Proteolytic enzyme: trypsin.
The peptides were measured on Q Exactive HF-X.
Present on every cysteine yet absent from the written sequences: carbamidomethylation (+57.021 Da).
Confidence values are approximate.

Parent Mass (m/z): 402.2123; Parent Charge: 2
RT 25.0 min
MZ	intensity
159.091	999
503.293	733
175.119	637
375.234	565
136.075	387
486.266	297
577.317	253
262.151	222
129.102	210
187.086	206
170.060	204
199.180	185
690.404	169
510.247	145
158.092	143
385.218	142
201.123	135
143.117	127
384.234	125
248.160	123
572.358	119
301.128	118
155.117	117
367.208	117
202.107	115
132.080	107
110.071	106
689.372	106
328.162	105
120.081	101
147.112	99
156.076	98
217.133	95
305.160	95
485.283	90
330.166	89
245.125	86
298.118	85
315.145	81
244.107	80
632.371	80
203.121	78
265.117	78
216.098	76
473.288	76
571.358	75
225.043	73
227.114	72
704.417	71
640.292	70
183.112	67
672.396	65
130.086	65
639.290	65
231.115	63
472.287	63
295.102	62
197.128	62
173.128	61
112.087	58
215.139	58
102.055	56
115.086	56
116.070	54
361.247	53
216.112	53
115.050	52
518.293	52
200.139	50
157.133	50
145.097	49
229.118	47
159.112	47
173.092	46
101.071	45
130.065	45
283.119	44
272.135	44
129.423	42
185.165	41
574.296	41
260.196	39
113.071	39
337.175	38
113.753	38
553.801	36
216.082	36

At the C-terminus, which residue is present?
R, arginine.

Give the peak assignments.
y1 +R	175.119
y2 +S	262.151
y3 +L	375.234
y4 +Q	503.293
y5 +W	689.372
b2 +GG	115.050
b3 +W	301.128
y1-NH3	158.092
y2-NH3	245.125
y4-H2O	485.283
y4-NH3	486.266
b3-H2O	283.119
imm Q	101.071
imm R-NH3	112.087
imm W	159.091

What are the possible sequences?
* GGWQLSR | very high

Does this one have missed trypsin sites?
No site was missed.

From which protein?
Putative lipoprotein LppK (lppK, P9WK75, Mycobacterium tuberculosis), residues 151 to 157 (other genes whose proteins hold it: 1).

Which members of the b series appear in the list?
b2 and b3.

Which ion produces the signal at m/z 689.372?
mz=689.372; ion=y5; description=the last 5 residues (WQLSR), charge 1+